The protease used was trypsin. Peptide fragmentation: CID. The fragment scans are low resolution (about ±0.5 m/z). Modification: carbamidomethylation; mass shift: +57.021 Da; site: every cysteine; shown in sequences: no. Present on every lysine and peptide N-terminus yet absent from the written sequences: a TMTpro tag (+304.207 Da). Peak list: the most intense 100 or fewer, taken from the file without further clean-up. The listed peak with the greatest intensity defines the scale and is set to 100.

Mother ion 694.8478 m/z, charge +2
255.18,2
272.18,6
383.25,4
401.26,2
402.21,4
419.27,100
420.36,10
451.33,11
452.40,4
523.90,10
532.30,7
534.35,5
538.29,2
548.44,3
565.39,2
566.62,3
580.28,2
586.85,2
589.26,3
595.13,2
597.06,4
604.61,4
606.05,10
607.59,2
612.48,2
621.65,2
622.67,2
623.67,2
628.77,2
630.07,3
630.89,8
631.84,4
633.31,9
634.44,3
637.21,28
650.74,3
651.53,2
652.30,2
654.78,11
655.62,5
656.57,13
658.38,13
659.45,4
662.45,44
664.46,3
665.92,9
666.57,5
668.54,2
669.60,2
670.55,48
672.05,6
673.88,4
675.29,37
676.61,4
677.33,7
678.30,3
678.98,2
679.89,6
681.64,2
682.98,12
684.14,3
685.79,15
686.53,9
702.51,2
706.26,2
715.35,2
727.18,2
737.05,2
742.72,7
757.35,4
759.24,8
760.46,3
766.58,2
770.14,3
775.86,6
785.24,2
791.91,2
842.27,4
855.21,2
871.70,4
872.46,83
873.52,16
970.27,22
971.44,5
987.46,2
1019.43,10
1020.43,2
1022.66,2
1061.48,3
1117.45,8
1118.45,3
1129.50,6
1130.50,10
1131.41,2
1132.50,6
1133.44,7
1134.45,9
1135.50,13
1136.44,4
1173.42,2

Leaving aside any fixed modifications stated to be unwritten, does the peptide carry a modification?
Yes, it has phosphorylation on S4.

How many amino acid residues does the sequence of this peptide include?
A total of 9 residues.

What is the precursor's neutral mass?
1387.681 Da, calculated as (m/z − 1.00728) × 2.

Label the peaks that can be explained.
mz,ion
272.18,y2
534.35,y4
633.31,y5
532.30,b2
589.26,b3
1117.45,b7
255.18,y2-NH3
402.21,y3-NH3
759.24,y7-H3PO4
658.38,b4-H3PO4
757.35,b5-H3PO4
1019.43,b7-H3PO4
419.27,y3 or b1
872.46,y8-H3PO4 or b6-H3PO4
970.27,y8 or b6
685.79,p-H2O++
634.44,y5 isotope
659.45,b4-H3PO4 isotope
1020.43,b7-H3PO4 isotope
1118.45,b7 isotope

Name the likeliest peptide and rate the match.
{"NLGS(+79.97)VDFPR": 0.99}

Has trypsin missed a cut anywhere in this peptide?
No missed cleavages.

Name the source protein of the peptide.
N-acyl-aromatic-L-amino acid amidohydrolase (carboxylate-forming) (Acy3, Q91XE4), residues 224 to 232.

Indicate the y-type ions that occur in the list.
y2, y4 and y5.